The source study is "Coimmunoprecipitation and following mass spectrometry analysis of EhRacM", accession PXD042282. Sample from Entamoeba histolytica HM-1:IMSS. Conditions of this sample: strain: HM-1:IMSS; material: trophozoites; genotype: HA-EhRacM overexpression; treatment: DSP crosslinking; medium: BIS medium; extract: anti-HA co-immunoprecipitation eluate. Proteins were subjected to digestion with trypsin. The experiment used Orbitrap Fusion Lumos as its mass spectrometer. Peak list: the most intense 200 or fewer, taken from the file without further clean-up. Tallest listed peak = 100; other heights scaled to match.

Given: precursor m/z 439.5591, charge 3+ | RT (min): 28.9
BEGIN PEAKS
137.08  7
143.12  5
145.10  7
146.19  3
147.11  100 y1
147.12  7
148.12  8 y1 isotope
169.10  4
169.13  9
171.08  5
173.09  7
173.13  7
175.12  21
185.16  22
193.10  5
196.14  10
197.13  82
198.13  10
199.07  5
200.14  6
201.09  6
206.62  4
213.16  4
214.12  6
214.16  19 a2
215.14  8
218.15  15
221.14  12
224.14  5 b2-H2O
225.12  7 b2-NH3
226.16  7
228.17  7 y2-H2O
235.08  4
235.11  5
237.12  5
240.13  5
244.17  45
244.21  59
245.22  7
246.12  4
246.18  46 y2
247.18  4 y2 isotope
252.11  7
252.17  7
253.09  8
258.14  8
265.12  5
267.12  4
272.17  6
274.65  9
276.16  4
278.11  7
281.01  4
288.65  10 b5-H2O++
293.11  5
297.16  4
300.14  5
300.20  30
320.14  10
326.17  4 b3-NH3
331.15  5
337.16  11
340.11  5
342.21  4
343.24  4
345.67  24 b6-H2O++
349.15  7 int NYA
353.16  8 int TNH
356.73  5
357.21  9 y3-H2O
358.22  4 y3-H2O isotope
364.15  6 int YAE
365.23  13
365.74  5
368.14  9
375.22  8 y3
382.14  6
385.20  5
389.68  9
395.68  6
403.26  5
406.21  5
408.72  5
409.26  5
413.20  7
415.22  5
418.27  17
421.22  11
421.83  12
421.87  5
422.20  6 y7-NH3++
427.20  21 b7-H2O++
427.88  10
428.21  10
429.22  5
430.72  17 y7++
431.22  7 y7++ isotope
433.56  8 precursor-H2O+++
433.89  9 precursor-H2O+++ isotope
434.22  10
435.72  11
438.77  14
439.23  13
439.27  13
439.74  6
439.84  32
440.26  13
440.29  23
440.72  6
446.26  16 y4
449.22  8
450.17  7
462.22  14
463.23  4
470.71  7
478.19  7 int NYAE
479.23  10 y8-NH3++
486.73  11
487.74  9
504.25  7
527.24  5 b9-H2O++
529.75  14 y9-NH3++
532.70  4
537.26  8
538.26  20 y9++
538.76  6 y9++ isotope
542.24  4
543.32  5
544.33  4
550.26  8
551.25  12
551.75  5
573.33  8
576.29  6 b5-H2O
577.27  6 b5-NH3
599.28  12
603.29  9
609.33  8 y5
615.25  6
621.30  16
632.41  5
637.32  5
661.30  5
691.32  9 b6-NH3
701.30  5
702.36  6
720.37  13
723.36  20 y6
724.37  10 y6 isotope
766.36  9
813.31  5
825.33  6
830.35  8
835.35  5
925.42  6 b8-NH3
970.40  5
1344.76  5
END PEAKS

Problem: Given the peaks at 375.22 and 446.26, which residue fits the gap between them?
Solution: The residue matching the gap of 71.04 is alanine (A), residue mass 71.04.

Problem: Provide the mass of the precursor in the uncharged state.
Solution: With 1.00728 as the proton mass, (m/z − 1.00728) × 3 = 1315.655 Da.

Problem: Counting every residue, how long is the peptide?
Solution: 11 residues long.

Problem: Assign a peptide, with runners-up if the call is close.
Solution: QITNHNYAEVK
Confidence in the match: 99%

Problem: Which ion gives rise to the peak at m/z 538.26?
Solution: m/z 538.26: y9++, the last 9 residues (TNHNYAEVK), charge 2+.

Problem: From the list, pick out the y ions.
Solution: y1, y2, y3, y4, y5, y6, y7 and y9.